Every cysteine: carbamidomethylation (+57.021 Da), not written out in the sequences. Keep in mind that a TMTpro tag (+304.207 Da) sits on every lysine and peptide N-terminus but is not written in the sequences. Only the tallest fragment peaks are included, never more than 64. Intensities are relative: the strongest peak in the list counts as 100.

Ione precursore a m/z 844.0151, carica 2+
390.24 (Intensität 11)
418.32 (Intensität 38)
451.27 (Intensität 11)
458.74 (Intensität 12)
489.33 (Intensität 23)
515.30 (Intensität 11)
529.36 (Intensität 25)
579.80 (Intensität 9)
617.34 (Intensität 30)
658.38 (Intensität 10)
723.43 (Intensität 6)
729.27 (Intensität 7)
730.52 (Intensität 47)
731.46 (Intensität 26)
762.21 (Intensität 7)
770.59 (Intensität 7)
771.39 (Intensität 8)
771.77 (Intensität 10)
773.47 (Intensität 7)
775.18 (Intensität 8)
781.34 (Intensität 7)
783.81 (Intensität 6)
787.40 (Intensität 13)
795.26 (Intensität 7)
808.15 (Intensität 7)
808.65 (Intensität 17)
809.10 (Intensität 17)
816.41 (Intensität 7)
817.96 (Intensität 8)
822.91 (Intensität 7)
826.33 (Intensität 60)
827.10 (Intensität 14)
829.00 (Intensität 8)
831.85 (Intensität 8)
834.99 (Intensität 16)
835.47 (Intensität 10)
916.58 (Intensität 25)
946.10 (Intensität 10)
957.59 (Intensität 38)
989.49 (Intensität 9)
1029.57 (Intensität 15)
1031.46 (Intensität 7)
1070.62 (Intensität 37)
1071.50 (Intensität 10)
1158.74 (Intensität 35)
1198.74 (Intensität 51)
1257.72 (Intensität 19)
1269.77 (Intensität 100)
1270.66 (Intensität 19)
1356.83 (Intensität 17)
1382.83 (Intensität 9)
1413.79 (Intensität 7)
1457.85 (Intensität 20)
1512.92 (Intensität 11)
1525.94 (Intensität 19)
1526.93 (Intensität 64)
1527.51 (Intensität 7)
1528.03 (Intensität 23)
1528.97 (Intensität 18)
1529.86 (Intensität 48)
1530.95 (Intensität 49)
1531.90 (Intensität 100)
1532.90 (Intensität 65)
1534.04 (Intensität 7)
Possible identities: {"LAQLWLEVVGVR": "very high, 99%"}
Elemental formula: C73[13C]7H132N18[15N]2O19
Theoretical neutral mass: 1686.0153 Da
Cleavages seen: 11 of 11
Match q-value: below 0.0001
From protein: Butyryl-CoA dehydrogenase (KY5_0786c, A0A291Q2W0)
Residues whose order the peaks leave open: none
Assigned peaks: 390.24 -> a1, 418.32 -> b1, 489.33 -> b2, 529.36 -> y5, 617.34 -> b3, 658.38 -> y6, 730.52 -> b4, 731.46 -> b4+i, 771.39 -> y7, 834.99 -> precursor-H2O(2+), 916.58 -> b5, 957.59 -> y8, 1029.57 -> b6, 1070.62 -> y9, 1071.50 -> y9+i, 1158.74 -> b7, 1198.74 -> y10, 1257.72 -> b8, 1269.77 -> y11, 1270.66 -> y11+i, 1356.83 -> b9, 1413.79 -> b10, 1512.92 -> b11

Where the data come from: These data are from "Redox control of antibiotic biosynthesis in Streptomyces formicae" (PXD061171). The sample under study is from Streptomyces formicae. The sample: material: whole-cell biomass; medium: SFM agar; time: 5 days growth. Protein cleavage by trypsin. Measured on Orbitrap Eclipse (CID). Low-resolution MS/MS; allow 0.5 m/z on fragment masses.